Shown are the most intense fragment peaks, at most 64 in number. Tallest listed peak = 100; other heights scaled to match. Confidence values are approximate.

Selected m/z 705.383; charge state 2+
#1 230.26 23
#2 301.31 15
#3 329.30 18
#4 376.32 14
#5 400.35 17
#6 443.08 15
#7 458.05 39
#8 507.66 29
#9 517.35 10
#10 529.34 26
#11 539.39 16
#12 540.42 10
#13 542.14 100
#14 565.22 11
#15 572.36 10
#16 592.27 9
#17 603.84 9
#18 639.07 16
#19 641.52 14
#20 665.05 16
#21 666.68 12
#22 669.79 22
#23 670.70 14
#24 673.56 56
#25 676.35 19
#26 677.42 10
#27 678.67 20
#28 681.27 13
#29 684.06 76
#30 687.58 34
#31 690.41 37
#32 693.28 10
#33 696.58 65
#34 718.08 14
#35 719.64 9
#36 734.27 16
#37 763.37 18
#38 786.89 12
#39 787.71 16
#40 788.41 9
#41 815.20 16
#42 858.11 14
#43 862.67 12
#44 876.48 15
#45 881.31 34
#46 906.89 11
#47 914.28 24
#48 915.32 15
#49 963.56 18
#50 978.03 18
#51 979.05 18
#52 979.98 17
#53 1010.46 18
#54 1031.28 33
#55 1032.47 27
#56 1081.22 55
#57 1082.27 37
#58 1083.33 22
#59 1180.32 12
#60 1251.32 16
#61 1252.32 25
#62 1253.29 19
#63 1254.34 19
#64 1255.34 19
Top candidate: [+229.1629]-VAEFSLSGSQR
Certainty: 0.99
Modified residues: a TMT 6/10/11-plex tag on the N-terminus
Calculated monoisotopic mass: 1408.7513 Da
Intensity explained: 27%
Source protein: Unhealthy ribosome biogenesis protein 2 homolog (URB2, Q14146)
Species: Homo sapiens
Order not fixed by the main ion series: G8-R11
Fragment assignments: {"a1": 301.31, "b1": 329.30, "b2": 400.35, "b3": 529.34, "b4": 676.35, "b4 M+1": 677.42, "prec-18^2+": 696.58, "y7": 734.27, "b5": 763.37, "b6": 876.48, "y8": 881.31, "b7": 963.56, "y9": 1010.46, "y10": 1081.22, "y10 M+1": 1082.27}

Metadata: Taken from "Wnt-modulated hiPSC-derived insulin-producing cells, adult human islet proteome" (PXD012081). The sample was sourced from Homo sapiens. Experimental condition: run type: fraction series; material: hiPSC-derived pancreatic endocrine cells and adult pancreatic islets (mixed in TMT pool); extract: basic pH reversed-phase peptide fraction. Digestion protease: trypsin. The spectra come from Orbitrap Fusion, and fragmentation was by CID. The fragment scans are low resolution (about ±0.5 m/z).